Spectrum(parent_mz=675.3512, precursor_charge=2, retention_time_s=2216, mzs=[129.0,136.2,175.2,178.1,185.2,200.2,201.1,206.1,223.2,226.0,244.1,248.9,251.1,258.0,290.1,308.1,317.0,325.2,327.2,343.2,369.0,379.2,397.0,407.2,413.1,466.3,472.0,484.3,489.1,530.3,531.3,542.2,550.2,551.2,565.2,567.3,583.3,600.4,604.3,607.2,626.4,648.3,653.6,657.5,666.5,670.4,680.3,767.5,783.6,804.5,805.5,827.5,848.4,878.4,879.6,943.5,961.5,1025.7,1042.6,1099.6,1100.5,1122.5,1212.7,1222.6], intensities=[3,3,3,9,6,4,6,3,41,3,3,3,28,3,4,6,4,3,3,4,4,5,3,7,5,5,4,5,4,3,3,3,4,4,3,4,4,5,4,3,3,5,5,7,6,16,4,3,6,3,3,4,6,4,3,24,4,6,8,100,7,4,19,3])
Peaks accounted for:
m/z 185.2: y(1)
m/z 223.2: a(2)
m/z 251.1: b(2)
m/z 290.1: b(3)-18
m/z 308.1: b(3)
m/z 379.2: a(4)
m/z 407.2: b(4)
m/z 413.1: y(3)
m/z 466.3: y(4)-18
m/z 484.3: y(4)
m/z 567.3: b(5)
m/z 583.3: y(5)
m/z 670.4: y(6)
m/z 680.3: b(6)
m/z 767.5: b(7)
m/z 783.6: y(7)
m/z 848.4: b(8)-18
m/z 943.5: y(8)
m/z 1042.6: y(9)
m/z 1099.6: y(10)
m/z 1100.5: y(10) isotope
m/z 1212.7: y(11)
Likeliest peptide: HIGVC(cam)ISVANNR(+10) (tentative, 50%) or HLGVC(cam)ISVANNR(+10) (tentative, 50%)
Precursor neutral mass: 1348.688 Da

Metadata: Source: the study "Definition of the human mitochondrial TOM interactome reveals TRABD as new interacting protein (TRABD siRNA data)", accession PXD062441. The sample derives from Homo sapiens. Recorded for this sample: strain: HEK293 Flp-In T-REx; material: whole cell lysate; medium: SILAC DMEM high glucose with 10% dialyzed FBS; time: 72 h after siRNA transfection; silac mix: TRABD siRNA versus non-targeting siRNA. The digesting enzyme was trypsin. Precursors were fragmented using HCD; instrument: Orbitrap Ascend. Expect fragment mass errors of up to 0.5 m/z.